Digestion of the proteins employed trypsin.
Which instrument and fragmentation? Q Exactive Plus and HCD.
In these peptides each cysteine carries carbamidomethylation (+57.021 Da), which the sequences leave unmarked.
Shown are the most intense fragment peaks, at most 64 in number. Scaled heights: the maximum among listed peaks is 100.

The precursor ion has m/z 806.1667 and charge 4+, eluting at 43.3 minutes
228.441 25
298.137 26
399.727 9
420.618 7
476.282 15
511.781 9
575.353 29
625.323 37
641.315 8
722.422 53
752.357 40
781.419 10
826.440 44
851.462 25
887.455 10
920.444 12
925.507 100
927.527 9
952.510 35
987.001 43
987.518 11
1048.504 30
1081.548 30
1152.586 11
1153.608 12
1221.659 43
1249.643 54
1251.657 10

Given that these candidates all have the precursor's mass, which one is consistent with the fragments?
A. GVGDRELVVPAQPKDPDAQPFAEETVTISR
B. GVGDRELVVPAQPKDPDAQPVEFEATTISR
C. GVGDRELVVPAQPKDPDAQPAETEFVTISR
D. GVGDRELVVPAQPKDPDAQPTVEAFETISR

Result: C, GVGDRELVVPAQPKDPDAQPAETEFVTISR. Matched fragment ions of the b and y series: 13 for A, 12 for B, 17 for C and 12 for D.

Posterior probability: 99%
Annotation:
298.14 internal PAE
476.28 y(4)
511.78 b(10)++
575.35 y(5)
625.32 y(11)++
722.42 y(6)
781.42 b(15)++
826.44 b(8)
851.46 y(7)
887.46 b(17)++
925.51 b(9)
952.51 y(8)
987.00 b(19)++
987.52 b(28)+++
1081.55 y(9)
1152.59 y(10)
1221.66 b(12)
1249.64 y(11)